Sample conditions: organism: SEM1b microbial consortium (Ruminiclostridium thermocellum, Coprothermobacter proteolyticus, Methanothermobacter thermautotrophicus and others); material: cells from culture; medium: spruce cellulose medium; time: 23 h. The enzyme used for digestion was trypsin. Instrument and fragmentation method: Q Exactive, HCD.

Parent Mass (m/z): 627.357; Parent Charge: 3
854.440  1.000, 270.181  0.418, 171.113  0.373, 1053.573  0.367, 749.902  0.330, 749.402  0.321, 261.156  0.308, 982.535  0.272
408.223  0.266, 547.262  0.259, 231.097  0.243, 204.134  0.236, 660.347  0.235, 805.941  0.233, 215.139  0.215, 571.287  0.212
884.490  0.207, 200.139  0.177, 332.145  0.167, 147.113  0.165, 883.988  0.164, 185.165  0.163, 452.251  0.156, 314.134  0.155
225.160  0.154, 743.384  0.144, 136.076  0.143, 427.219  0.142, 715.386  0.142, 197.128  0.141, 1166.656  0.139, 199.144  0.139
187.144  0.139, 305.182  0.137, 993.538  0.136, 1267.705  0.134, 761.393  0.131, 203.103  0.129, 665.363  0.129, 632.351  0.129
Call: LGVLTETLAKPSVYFGGK
Probability correct: 0.99
Lower-ranked matches: none close
Mods: none | Chemical formula: C88H142N20O25 | Matched intensity: 75%
Fragment assignments:
Y immonium	136.076
y1	147.113
b2	171.113
int LT-CO	187.144
int LT-H2O	197.128
int AK	200.139
int TE-CO	203.103
y2	204.134
int LT	215.139
int TE	231.097
y3	261.156
b3	270.181
int TET-H2O	314.134
int TET	332.145
y4	408.223
y5	571.287
y14 2+	749.402
y14 2+ isotope	749.902
y15 2+	805.941
y8	854.440
y17 2+	883.988
y17 2+ isotope	884.490
y9	982.535
y10	1053.573
y11	1166.656
y12	1267.705